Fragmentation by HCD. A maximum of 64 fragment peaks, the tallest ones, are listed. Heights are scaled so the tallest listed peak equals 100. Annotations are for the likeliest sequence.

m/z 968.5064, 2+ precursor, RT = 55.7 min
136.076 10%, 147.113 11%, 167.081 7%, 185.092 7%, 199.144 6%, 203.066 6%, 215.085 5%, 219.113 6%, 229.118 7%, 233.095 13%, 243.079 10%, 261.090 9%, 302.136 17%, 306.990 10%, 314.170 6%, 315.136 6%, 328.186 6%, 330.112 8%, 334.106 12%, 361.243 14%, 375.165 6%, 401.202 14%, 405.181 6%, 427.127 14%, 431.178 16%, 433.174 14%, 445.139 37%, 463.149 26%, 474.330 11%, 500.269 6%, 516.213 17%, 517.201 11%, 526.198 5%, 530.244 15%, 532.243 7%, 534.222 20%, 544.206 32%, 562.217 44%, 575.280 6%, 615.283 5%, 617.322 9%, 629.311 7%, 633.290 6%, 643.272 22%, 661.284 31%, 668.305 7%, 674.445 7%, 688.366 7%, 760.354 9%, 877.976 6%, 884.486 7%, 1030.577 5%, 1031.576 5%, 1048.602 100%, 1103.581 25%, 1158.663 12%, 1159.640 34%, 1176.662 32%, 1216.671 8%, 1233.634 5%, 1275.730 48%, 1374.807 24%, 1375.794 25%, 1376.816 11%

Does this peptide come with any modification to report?
No.

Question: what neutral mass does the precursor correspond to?
Using (m/z − 1.00728) × 2, the mass is 1934.998 Da.

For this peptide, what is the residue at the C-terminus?
Lysine (K).

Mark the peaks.
mz,ion
147.113,y1
361.243,y3
474.330,y4
674.445,y6
1048.602,y9
1176.662,y10
1275.730,y11
1374.807,y12
261.090,b2
463.149,b4
562.217,b5
661.284,b6
760.354,b7
1031.576,y9-NH3
1159.640,y10-NH3
243.079,b2-H2O
330.112,b3-H2O
445.139,b4-H2O
544.206,b5-H2O
643.272,b6-H2O
233.095,a2
534.222,a5
633.290,a6
199.144,internal-VV
203.066,internal-SD
302.136,internal-SDV
314.170,internal-DVV
334.106,internal-MSD
375.165,internal-PYN
401.202,internal-SDVV
433.174,internal-MSDV
575.280,internal-PYNSL
688.366,internal-PYNSLL
136.076,Imm-Y

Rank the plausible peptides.
  EMSDVVVQPYNSLLTLK, probability 99%

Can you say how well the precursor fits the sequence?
-2.1 ppm, based on a calculated m/z of 968.5084.

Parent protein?
Tubulin gamma-2 chain (TUBG2, Q9NRH3), residues 177 to 193; number of other genes with the same peptide: 1.

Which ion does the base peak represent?
The peak at m/z 1048.602 is the ion y9, which here means the last 9 residues (PYNSLLTLK), charge 1+.

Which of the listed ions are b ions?
b2, b4, b5, b6 and b7.